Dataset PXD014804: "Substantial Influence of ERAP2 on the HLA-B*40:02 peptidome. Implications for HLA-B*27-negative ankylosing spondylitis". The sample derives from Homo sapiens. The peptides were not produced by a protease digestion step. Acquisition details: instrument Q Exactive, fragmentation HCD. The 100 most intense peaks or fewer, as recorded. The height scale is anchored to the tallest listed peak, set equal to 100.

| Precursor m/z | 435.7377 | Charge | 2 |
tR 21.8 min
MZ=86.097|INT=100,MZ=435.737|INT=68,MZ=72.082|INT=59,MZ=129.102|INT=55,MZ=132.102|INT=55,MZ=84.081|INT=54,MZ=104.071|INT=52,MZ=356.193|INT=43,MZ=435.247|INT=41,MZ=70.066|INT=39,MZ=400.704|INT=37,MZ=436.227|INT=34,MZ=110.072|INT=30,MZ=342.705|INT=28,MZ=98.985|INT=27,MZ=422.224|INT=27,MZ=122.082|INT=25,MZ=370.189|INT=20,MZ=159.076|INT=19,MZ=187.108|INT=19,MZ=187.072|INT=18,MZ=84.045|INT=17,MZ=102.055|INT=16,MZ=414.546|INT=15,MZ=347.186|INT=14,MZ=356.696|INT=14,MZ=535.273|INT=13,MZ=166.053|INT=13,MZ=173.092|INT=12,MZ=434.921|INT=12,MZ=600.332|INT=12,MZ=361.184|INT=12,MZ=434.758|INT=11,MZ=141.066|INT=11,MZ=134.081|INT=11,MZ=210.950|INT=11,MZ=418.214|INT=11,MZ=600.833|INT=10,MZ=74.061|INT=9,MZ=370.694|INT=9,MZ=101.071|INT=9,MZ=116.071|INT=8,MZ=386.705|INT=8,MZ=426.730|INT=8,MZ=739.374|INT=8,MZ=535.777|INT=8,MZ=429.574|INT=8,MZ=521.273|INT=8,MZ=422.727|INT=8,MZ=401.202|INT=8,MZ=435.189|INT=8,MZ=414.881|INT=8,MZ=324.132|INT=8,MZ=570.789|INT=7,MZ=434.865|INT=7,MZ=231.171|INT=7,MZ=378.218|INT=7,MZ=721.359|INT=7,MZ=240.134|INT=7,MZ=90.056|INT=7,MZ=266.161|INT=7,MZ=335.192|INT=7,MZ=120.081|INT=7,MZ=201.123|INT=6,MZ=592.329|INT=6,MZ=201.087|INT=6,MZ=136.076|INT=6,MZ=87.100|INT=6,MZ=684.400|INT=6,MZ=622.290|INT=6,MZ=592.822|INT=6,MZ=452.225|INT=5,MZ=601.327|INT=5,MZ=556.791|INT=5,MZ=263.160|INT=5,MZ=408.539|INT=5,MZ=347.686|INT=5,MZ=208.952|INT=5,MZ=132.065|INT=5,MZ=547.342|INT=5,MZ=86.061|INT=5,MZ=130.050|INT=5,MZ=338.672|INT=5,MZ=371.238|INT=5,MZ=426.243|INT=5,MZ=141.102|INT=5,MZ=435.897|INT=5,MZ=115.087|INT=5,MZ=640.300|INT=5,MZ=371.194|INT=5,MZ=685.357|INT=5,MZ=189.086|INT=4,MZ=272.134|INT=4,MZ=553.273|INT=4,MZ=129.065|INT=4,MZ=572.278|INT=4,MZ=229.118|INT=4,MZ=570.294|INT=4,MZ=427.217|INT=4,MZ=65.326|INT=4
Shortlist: {"GEHKTSVL": "99%"}
Modified residues: none
Calculated mass: 869.4607 Da
Error: +0.2 ppm
Protein's organism: Homo sapiens
Order not fixed by the main ion series: G1-E2
Annotated peaks:
mz,ion
72.08,V immonium
74.06,T immonium
84.05,E-H2O immonium
84.08,K-NH3 immonium
86.10,L/I immonium
87.10,L/I immonium iso1
102.06,E immonium
110.07,H immonium
132.10,y(1)+
159.08,a(2)+
187.07,b(2)+
231.17,y(2)+
324.13,b(3)+
342.71,y(6)++
361.18,b(7)-H2O++
370.19,b(7)++
426.73,precursor-H2O++
427.22,precursor-NH3++
435.74,precursor++
452.23,b(4)+
547.34,y(5)+
553.27,b(5)+
622.29,b(6)-H2O+
640.30,b(6)+
684.40,y(6)+
721.36,b(7)-H2O+
739.37,b(7)+